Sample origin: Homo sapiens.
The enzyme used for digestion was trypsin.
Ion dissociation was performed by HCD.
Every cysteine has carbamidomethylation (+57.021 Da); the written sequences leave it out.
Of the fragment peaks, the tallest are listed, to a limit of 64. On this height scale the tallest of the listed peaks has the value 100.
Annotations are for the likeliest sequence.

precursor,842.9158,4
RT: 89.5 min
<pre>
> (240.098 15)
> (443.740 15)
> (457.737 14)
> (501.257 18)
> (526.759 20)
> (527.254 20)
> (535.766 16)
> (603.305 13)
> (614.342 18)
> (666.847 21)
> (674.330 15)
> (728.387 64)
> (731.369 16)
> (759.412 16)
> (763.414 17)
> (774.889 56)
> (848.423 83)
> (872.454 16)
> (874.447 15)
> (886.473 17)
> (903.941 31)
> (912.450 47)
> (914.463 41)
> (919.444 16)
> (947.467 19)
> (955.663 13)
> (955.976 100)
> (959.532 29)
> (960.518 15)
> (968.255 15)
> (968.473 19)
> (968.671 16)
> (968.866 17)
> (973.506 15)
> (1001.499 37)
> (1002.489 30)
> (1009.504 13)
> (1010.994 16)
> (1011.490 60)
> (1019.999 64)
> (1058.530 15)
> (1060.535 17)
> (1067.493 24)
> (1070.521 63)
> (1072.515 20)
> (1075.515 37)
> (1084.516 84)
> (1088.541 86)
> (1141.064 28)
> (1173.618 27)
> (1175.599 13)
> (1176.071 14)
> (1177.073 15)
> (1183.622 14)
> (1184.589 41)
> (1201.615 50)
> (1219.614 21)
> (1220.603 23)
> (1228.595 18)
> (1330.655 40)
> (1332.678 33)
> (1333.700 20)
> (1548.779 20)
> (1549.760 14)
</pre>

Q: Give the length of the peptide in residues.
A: Length: 28 residues.

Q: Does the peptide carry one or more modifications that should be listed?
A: None.

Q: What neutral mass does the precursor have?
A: It is 3367.634 Da, since (m/z − 1.00728) × 4 gives that value.

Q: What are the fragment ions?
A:
- b7^2+, 457.737
- b4, 501.257
- b9-H2O^2+, 535.766
- y5, 603.305
- b5, 614.342
- y11^2+, 666.847
- b6, 728.387
- y12^2+, 731.369
- y6, 759.412
- y13^2+, 774.889
- y14^2+, 848.423
- a7, 886.473
- y15-NH3^2+, 903.941
- y15^2+, 912.450
- b7, 914.463
- y16-NH3^2+, 947.467
- y16^2+, 955.976
- y8, 959.532
- a8, 973.506
- b8, 1001.499
- y17-H2O^2+, 1010.994
- y17-NH3^2+, 1011.490
- y17^2+, 1019.999
- a9, 1060.535
- b9-H2O, 1070.521
- b18^2+, 1075.515
- y18^2+, 1084.516
- b9, 1088.541
- y19^2+, 1141.064
- a10, 1173.618
- y20-NH3^2+, 1176.071
- b10-H2O, 1183.622
- y20^2+, 1184.589
- b10, 1201.615
- y10, 1219.614
- b11, 1330.655
- y11, 1332.678
- y13, 1548.779

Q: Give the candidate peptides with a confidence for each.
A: MVNRLNWSSIEQSQFSELMESLRQAEQK
Probability: 99%